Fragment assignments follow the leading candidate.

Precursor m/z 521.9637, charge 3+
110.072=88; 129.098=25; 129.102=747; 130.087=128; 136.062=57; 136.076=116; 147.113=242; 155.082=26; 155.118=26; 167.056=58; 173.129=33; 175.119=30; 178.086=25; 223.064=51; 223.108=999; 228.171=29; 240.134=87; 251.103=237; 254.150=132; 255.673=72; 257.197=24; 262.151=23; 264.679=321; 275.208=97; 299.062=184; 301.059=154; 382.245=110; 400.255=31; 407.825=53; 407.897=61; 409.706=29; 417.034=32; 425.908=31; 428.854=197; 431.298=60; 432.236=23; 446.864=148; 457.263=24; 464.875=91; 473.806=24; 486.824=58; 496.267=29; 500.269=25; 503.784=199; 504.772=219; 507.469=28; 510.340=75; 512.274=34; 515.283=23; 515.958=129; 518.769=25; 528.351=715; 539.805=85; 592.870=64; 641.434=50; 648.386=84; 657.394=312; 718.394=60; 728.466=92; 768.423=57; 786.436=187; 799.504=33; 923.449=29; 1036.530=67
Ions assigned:
| m/z | ion |
|---|---|
| 129.10 | y1-H2O |
| 130.09 | y1-NH3 |
| 136.08 | immonium Y |
| 147.11 | y1 |
| 155.08 | PG internal |
| 223.11 | a2 |
| 228.17 | VK internal |
| 251.10 | b2 |
| 254.15 | PGV internal |
| 257.20 | y2-H2O |
| 264.68 | y5++ |
| 275.21 | y2 |
| 382.25 | PGVK internal |
| 400.26 | y8++ |
| 409.71 | b7-H2O++ |
| 431.30 | y4 |
| 515.28 | EKEK internal |
| 515.96 | precursor-H2O+++ |
| 518.77 | b9++ |
| 528.35 | y5 |
| 592.87 | y11++ |
| 641.43 | y6 |
| 648.39 | y12-H2O++ |
| 657.39 | y12++ |
| 728.47 | y7 |
| 799.50 | y8 |
| 923.45 | b8 |
| 1036.53 | b9 |
Suggested sequence: SYEKEKASLPGVKK
Reliability: secure, 99%
Calculated mass: 1562.8668 Da
Mass error: +1.6 ppm
Cleavages seen: 9 of 13
Protein match: Elongation factor 1-beta (EEF1B2, P24534)
Position in protein: 61-74
Observed mass: 1562.869 Da

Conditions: organism=Homo sapiens. The sample: strain: K562; material: cytoplasmic fraction; extract: total protein; method: nanoLC-MS/MS Q Exactive Plus, data-dependent. Protease used: trypsin. The method of fragmentation was HCD.